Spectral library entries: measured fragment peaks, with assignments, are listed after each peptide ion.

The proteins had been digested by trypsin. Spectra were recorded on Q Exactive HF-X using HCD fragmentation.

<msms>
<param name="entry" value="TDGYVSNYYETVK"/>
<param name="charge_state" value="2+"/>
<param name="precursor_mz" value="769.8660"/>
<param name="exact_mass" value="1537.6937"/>
<peakList>
<ion mz="101.0726" intensity="0.12"/>
<ion mz="104.0545" intensity="0.11"/>
<ion mz="129.1040" intensity="0.44" assignment="y1-H2O"/>
<ion mz="130.0882" intensity="0.08" assignment="y1-NH3"/>
<ion mz="136.0774" intensity="0.46" assignment="Y immonium"/>
<ion mz="147.1147" intensity="0.20" assignment="y1"/>
<ion mz="173.1307" intensity="0.42"/>
<ion mz="175.1212" intensity="0.07"/>
<ion mz="189.0896" intensity="0.09" assignment="a2"/>
<ion mz="193.0996" intensity="0.10"/>
<ion mz="201.1259" intensity="0.20"/>
<ion mz="212.1055" intensity="0.07"/>
<ion mz="217.0844" intensity="0.21" assignment="b2"/>
<ion mz="232.1433" intensity="0.21"/>
<ion mz="234.1268" intensity="0.10"/>
<ion mz="246.1841" intensity="0.10" assignment="y2"/>
<ion mz="259.0967" intensity="0.08"/>
<ion mz="261.0934" intensity="0.13"/>
<ion mz="274.1065" intensity="0.34" assignment="b3"/>
<ion mz="280.1328" intensity="0.07"/>
<ion mz="308.1280" intensity="0.08"/>
<ion mz="313.1314" intensity="0.12"/>
<ion mz="314.1161" intensity="0.17"/>
<ion mz="315.1714" intensity="0.19"/>
<ion mz="327.1343" intensity="0.11"/>
<ion mz="331.1441" intensity="0.08"/>
<ion mz="347.2327" intensity="0.08" assignment="y3"/>
<ion mz="390.1374" intensity="0.12"/>
<ion mz="391.1664" intensity="0.14"/>
<ion mz="409.1768" intensity="0.27" assignment="a4"/>
<ion mz="437.1718" intensity="0.14" assignment="b4"/>
<ion mz="445.1595" intensity="0.17"/>
<ion mz="458.2413" intensity="0.18"/>
<ion mz="515.2637" intensity="1.00"/>
<ion mz="574.2036" intensity="0.10"/>
<ion mz="614.3331" intensity="0.60"/>
<ion mz="616.2961" intensity="0.16"/>
<ion mz="639.3476" intensity="0.08" assignment="y5"/>
<ion mz="669.3508" intensity="0.19"/>
<ion mz="702.2629" intensity="0.08"/>
<ion mz="703.2499" intensity="0.10"/>
<ion mz="744.8666" intensity="0.08"/>
<ion mz="763.6895" intensity="0.26"/>
<ion mz="764.0234" intensity="0.30"/>
<ion mz="764.3566" intensity="0.19"/>
<ion mz="777.3987" intensity="0.34"/>
<ion mz="794.3969" intensity="0.07"/>
<ion mz="801.3327" intensity="0.11"/>
<ion mz="888.4297" intensity="0.10"/>
<ion mz="905.4575" intensity="0.17"/>
<ion mz="916.4498" intensity="0.09" assignment="y7"/>
<ion mz="935.5100" intensity="0.08"/>
<ion mz="975.5222" intensity="0.12"/>
<ion mz="1003.4845" intensity="0.48" assignment="y8"/>
<ion mz="1020.4849" intensity="0.08"/>
<ion mz="1059.4603" intensity="0.09"/>
<ion mz="1075.5769" intensity="0.08"/>
<ion mz="1076.5769" intensity="0.19"/>
<ion mz="1102.5542" intensity="0.27" assignment="y9"/>
<ion mz="1223.6484" intensity="0.08"/>
<ion mz="1231.5854" intensity="0.29"/>
<ion mz="1322.6483" intensity="0.08" assignment="y11"/>
<ion mz="1337.6921" intensity="0.09"/>
<ion mz="1360.6270" intensity="0.07"/>
</peakList>
</msms>
P(correct): 0.99